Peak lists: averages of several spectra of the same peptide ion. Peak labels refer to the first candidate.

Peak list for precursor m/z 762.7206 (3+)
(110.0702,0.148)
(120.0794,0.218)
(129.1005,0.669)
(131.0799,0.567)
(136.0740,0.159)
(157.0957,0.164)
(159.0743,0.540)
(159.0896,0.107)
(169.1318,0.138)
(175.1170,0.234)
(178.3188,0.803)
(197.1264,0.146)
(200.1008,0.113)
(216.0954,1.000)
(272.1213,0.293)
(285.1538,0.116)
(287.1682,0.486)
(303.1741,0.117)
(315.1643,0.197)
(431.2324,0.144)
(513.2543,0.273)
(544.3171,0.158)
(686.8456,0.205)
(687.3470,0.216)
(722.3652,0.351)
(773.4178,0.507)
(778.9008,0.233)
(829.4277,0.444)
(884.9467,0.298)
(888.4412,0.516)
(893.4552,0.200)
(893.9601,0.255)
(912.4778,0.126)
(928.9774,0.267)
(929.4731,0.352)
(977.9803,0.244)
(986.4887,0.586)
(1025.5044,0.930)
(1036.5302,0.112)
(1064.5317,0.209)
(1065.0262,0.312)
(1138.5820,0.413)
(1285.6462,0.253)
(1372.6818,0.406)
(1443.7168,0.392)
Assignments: {"175.1170": "y1 +R", "303.1741": "y2 +Q", "431.2324": "y3 +Q", "544.3171": "y4 +L", "773.4178": "y6 +TQ", "888.4412": "y7 +D", "1025.5044": "y8 +H", "513.2543": "y8(2+)", "1138.5820": "y9 +L", "1285.6462": "y10 +F", "1372.6818": "y11 +S", "686.8456": "y11(2+)", "1443.7168": "y12 +A", "722.3652": "y12(2+)", "778.9008": "y13(2+) +L", "829.4277": "y14(2+) +T", "893.4552": "y15(2+) +Q", "928.9774": "y16(2+) +A", "986.4887": "y17(2+) +D", "1064.5317": "y19(2+) +GV", "159.0743": "b2 +SA", "216.0954": "b3 +G", "315.1643": "b4 +V", "884.9467": "y15-NH3(2+)", "977.9803": "y17-NH3(2+)", "131.0799": "a2", "287.1682": "a4", "129.1005": "internal-GV-CO", "157.0957": "internal-GV", "200.1008": "internal-AQ", "272.1213": "internal-GVD", "110.0702": "H immonium", "120.0794": "F immonium", "687.3470": "y11(2+) M+1", "893.9601": "y15(2+) M+1", "929.4731": "y16(2+) M+1", "1065.0262": "y19(2+) M+1"}
Proposed sequence: SAGVDAQTLASFLHDTQLQQR [near certain]
PTMs: none
Molecular formula: C97H156N30O34
Monoisotopic mass: 2285.1400 Da
Explained intensity: 88%
Bond coverage: 18 of 20
From protein: Multifunctional conjugation protein TraI (traI, P14565)
Position in protein: 1035-1055
Residues whose order the peaks leave open: S1-A2, T16-Q17

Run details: The biological material was derived from Escherichia coli. The peptide ions were fragmented by HCD.